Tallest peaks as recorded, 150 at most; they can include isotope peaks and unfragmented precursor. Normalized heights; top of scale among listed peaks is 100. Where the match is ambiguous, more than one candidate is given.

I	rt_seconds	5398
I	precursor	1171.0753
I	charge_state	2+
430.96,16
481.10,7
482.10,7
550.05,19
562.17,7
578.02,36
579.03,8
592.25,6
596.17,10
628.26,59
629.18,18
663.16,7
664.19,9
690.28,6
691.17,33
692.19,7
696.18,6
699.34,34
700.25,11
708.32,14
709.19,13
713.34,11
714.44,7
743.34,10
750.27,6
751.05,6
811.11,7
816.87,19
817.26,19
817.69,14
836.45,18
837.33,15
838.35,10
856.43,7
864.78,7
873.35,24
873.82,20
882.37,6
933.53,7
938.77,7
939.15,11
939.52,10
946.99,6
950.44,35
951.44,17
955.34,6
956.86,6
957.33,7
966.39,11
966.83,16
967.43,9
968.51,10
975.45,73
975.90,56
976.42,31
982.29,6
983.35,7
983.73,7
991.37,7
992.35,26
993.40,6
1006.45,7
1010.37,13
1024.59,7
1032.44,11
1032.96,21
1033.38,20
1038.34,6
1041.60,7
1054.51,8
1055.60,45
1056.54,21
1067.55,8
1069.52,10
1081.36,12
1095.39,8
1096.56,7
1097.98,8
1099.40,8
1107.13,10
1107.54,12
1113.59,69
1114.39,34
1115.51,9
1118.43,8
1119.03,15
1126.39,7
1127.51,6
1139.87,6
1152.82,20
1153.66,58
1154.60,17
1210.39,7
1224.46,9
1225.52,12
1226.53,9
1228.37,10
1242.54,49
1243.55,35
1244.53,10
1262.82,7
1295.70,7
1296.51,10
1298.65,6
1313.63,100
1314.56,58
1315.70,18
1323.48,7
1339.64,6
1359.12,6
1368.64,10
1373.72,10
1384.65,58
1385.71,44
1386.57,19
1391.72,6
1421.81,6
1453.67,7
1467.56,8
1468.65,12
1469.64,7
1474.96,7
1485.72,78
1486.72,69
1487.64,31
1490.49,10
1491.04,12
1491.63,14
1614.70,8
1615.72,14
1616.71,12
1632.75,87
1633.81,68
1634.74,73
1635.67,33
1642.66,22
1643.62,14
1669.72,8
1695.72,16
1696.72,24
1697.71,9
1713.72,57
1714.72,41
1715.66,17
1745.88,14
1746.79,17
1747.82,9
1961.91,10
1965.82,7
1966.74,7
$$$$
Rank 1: EFDGFIFTAAEYNHAPTAVLK
Confidence: 0.99
Precursor error: -2.8 ppm; Intensity explained: 54%; Cleavages seen: 13 of 20; Stretches of unproven order: E1-D3, P16-K21
Matched peaks:
mz,ion
596.17,b5
628.26,y6
629.18,y6 13C
691.17,b6-H2O
699.34,y7
700.25,y7 13C
743.34,y14(2+)
816.87,y15(2+)
836.45,y8
856.43,b7
873.35,y16(2+)
933.53,y9-NH3
946.99,y17(2+)
950.44,y9
951.44,y9 13C
957.33,b8
975.45,y18(2+)
1010.37,b9-H2O
1081.36,b10-H2O
1099.40,b10
1113.59,y10
1114.39,y10 13C
1210.39,b11-H2O
1225.52,y11-NH3
1226.53,y11-NH3 13C
1228.37,b11
1242.54,y11
1243.55,y11 13C
1295.70,y12-H2O
1313.63,y12
1314.56,y12 13C
1384.65,y13
1385.71,y13 13C
1468.65,y14-NH3
1469.64,y14-NH3 13C
1485.72,y14
1486.72,y14 13C
1615.72,y15-NH3
1616.71,y15-NH3 13C
1632.75,y15
1633.81,y15 13C
1642.66,b14
1643.62,b14 13C
1695.72,b15-H2O
1696.72,b15-NH3
1697.71,b15-NH3 13C
1713.72,b15
1714.72,b15 13C
1745.88,y16
1746.79,y16 13C
1965.82,b18-NH3
1966.74,b18-NH3 13C

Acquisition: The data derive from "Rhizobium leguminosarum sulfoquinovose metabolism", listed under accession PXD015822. Sample species: Rhizobium cf. leguminosarum. Sample details: material: whole cell lysate; treatment: sulfoquinovose. Protein cleavage by trypsin. Acquisition details: instrument LTQ Orbitrap Elite, fragmentation CID. Low-resolution MS/MS; allow 0.5 m/z on fragment masses.